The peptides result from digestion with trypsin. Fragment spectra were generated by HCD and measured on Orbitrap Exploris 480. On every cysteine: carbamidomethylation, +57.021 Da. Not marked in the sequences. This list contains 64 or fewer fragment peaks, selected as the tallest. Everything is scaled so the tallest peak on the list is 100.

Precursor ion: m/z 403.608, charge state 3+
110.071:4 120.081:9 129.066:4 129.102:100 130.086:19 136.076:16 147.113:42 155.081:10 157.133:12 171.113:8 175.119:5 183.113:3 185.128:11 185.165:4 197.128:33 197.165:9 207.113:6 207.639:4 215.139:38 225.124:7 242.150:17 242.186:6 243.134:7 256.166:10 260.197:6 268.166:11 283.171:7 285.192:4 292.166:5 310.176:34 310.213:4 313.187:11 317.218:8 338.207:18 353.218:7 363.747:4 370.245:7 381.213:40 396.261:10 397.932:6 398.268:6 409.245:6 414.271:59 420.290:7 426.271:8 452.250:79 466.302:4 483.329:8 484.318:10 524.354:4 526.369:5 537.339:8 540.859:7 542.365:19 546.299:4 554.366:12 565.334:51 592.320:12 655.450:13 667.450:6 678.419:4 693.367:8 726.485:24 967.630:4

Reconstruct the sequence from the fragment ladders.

The precursor ion (m/z 403.608, charge 3+) has a neutral mass of 1207.802 Da.

Stepping through the y ions from the C-terminus, beginning from water plus a proton (19.018):
y1 147.113: +128.095 = K
y2 260.197: +113.084 = L/I
y3 317.218: +57.021 = G
y4 414.271: +97.053 = P
y5 542.365: +128.094 = K
y6 655.450: +113.085 = L/I
y7 726.485: +71.035 = A
y? 967.630: +241.145 = a gap that may be L/I + Q (this step gives no order)
Subtract the last y ion from the whole peptide (MH+): 241.18 = a gap that may be K + L/I (this step gives no order)

b ladder as read from the N-terminus, with a proton (1.007) as the base:
b2 242.186: +241.179 = a gap that may be K + L/I (this step gives no order)
b? 370.245: +128.059 = a gap that may be Q, or A + G (this step gives no order)
b? 483.329: +113.084 = L/I
b? 554.366: +71.037 = A
b? 667.450: +113.084 = L/I

The steps fix <gap 241.179><gap 128.059>LALKPGLK, where a mass stands for residues that they leave open. L stands for leucine or isoleucine, which have the same mass.

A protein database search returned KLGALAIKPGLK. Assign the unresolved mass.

KL weighs 241.179, for the gap of 241.179.
GA weighs 128.059, for the gap of 128.059.
The whole peptide comes to 1207.802 Da, against 1207.802 measured.

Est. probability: 99%
Peaks accounted for: 147.11: y1, 260.20: y2, 317.22: y3, 414.27: y4, 207.64: y4²⁺, 542.37: y5, 655.45: y6, 726.49: y7, 363.75: y7²⁺, 420.29: y8²⁺, 967.63: y10, 484.32: y10²⁺, 540.86: y11²⁺, 242.19: b2, 370.25: b4, 483.33: b5, 554.37: b6, 667.45: b7, 129.10: y1-H2O, 130.09: y1-NH3, 396.26: y4-H2O, 353.22: b4-NH3, 466.30: b5-NH3, 537.34: b6-NH3, 526.37: a6, 397.93: precursor-NH3³⁺, 242.15: internal LGA, 256.17: internal ALA, 268.17: internal PGL, 313.19: internal GALA, 398.27: precursor-NH3³⁺ 13C